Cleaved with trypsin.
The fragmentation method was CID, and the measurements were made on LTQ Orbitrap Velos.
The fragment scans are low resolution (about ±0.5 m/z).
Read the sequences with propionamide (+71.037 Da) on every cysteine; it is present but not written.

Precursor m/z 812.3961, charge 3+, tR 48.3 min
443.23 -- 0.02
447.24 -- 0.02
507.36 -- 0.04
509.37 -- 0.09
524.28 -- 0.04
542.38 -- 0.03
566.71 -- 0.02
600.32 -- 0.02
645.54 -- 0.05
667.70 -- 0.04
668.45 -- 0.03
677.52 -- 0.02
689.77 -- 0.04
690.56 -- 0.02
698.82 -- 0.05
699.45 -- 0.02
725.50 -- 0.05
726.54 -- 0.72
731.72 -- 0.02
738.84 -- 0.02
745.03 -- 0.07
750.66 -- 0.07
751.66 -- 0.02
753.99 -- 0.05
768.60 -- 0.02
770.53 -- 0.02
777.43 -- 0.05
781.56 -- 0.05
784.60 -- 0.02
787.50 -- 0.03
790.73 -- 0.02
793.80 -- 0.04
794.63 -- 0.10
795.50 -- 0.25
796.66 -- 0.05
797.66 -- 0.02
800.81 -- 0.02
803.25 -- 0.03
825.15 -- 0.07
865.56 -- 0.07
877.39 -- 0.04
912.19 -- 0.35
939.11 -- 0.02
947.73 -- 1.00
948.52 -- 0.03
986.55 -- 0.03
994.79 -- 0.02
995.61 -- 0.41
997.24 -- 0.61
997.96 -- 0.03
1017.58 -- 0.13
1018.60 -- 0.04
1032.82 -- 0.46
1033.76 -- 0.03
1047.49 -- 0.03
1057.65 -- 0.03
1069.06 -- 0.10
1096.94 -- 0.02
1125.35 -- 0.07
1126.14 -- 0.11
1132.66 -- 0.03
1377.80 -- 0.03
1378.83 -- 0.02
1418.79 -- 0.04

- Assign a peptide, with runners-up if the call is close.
  #1 GEGQAVACGGGVFVDPENIGTMKK (0.99)

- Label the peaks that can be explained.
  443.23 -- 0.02 [b(5)]
447.24 -- 0.02 [none]
507.36 -- 0.04 [y(4)]
509.37 -- 0.09 [y(9)^2]
524.28 -- 0.04 [b(6)-H2O]
542.38 -- 0.03 [b(6)]
566.71 -- 0.02 [none]
600.32 -- 0.02 [none]
645.54 -- 0.05 [none]
667.70 -- 0.04 [none]
668.45 -- 0.03 [none]
677.52 -- 0.02 [y(6)]
689.77 -- 0.04 [none]
690.56 -- 0.02 [none]
698.82 -- 0.05 [none]
699.45 -- 0.02 [none]
725.50 -- 0.05 [none]
726.54 -- 0.72 [none]
731.72 -- 0.02 [none]
738.84 -- 0.02 [none]
745.03 -- 0.07 [none]
750.66 -- 0.07 [none]
751.66 -- 0.02 [none]
753.99 -- 0.05 [none]
768.60 -- 0.02 [none]
770.53 -- 0.02 [none]
777.43 -- 0.05 [none]
781.56 -- 0.05 [none]
784.60 -- 0.02 [none]
787.50 -- 0.03 [none]
790.73 -- 0.02 [none]
793.80 -- 0.04 [none]
794.63 -- 0.10 [none]
795.50 -- 0.25 [none]
796.66 -- 0.05 [none]
797.66 -- 0.02 [none]
800.81 -- 0.02 [none]
803.25 -- 0.03 [none]
825.15 -- 0.07 [y(16)^2]
865.56 -- 0.07 [none]
877.39 -- 0.04 [none]
912.19 -- 0.35 [y(17)^2]
939.11 -- 0.02 [none]
947.73 -- 1.00 [y(18)^2]
948.52 -- 0.03 [none]
986.55 -- 0.03 [none]
994.79 -- 0.02 [none]
995.61 -- 0.41 [none]
997.24 -- 0.61 [y(19)^2]
997.96 -- 0.03 [none]
1017.58 -- 0.13 [y(9)]
1018.60 -- 0.04 [y(9) 13C]
1032.82 -- 0.46 [y(20)^2]
1033.76 -- 0.03 [none]
1047.49 -- 0.03 [none]
1057.65 -- 0.03 [b(12)]
1069.06 -- 0.10 [none]
1096.94 -- 0.02 [none]
1125.35 -- 0.07 [none]
1126.14 -- 0.11 [none]
1132.66 -- 0.03 [y(10)]
1377.80 -- 0.03 [none]
1378.83 -- 0.02 [none]
1418.79 -- 0.04 [b(15)]

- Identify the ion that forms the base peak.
  What appears at m/z 947.73 is y(18)^2, namely the last 18 residues (ACGGGVFVDPENIGTMKK), charge 2+.